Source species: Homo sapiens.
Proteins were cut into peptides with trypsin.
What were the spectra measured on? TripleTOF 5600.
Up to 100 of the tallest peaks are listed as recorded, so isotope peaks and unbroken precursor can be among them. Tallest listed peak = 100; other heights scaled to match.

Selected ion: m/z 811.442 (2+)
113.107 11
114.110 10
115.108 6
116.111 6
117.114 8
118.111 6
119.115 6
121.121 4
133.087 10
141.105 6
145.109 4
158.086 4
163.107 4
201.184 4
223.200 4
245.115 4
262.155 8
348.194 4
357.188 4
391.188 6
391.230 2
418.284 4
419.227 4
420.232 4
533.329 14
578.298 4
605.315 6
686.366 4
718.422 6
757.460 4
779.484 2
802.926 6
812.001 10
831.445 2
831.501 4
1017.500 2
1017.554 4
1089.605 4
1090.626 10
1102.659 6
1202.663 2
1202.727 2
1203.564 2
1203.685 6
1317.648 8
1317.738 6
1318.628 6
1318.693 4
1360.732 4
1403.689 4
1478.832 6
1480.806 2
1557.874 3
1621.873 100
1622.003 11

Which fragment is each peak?
262.155,y2 +SR
391.188,y3 +E
1017.554,y9
420.232,b1 +[iTRAQ8plex]-D
605.315,b3 +NA
831.501,b5 +LL
1102.659,b8 +SAI
1360.732,b10 +EE
802.926,precursor-NH3^2
1621.873,precursor
113.107,reporter ion
114.110,reporter ion
115.108,reporter ion
116.111,reporter ion
117.114,reporter ion
118.111,reporter ion
119.115,reporter ion
121.121,reporter ion

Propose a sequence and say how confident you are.
[iTRAQ8plex]-DNALLSAIEESR [98%]

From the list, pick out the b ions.
b1, b3, b5, b8 and b10.

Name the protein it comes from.
Nuclear pore complex protein Nup93 (NUP93, Q8N1F7), residues 107 to 118.

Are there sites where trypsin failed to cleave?
No, none.